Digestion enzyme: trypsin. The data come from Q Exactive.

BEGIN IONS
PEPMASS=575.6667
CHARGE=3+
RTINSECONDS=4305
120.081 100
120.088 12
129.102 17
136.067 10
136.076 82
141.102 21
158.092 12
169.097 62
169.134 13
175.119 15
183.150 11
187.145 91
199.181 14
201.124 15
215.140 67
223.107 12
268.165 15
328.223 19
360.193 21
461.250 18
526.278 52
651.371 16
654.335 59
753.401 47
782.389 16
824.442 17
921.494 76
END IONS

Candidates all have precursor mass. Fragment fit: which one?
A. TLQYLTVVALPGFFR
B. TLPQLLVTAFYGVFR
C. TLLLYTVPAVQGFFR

Answer: C
Number of matched b and y ions: 3 for A, 2 for B and 9 for C.

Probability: 99%
Peak labels:
120.08  imm F
136.08  imm Y
141.10  internal PA-28
158.09  y1-17
169.10  internal PA
175.12  y1
187.15  a2
201.12  internal TV
215.14  b2
268.17  internal VPA
328.22  b3
461.25  y8^2+
526.28  y4
654.34  y5
753.40  y6
824.44  y7
921.49  y8